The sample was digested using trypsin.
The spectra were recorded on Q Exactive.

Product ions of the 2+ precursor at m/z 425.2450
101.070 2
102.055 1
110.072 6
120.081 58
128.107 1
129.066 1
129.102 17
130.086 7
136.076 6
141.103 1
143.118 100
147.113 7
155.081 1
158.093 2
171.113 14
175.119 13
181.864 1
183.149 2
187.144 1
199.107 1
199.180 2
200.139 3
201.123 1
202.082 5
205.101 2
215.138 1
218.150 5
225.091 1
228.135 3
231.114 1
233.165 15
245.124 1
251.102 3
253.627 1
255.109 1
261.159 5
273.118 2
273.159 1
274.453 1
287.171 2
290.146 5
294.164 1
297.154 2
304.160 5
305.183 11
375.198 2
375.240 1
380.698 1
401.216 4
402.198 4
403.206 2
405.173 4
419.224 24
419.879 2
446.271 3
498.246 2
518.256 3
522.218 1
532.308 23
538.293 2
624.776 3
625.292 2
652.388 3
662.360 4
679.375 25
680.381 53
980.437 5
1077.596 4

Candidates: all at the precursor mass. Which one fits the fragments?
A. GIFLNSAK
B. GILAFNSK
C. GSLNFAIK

Best fit: A
Matching b and y ions: 7 for A, 3 for B and 1 for C.

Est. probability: 0.99
Fragment ions: 143.118 a2 | 120.081 immonium F | 679.375 y6 | 419.224 y4 | 532.308 y5 | 129.102 y1-H2O | 233.165 internal IF-CO | 171.113 b2 | 305.183 y3 | 130.086 y1-NH3 | 147.113 y1 | 261.159 internal IF | 202.082 internal NS | 218.150 y2 | 401.216 y4-H2O | 402.198 y4-NH3 | 228.135 internal LN | 200.139 y2-H2O | 273.118 internal NSA | 287.171 y3-H2O | 255.109 internal NSA-H2O | 201.123 y2-NH3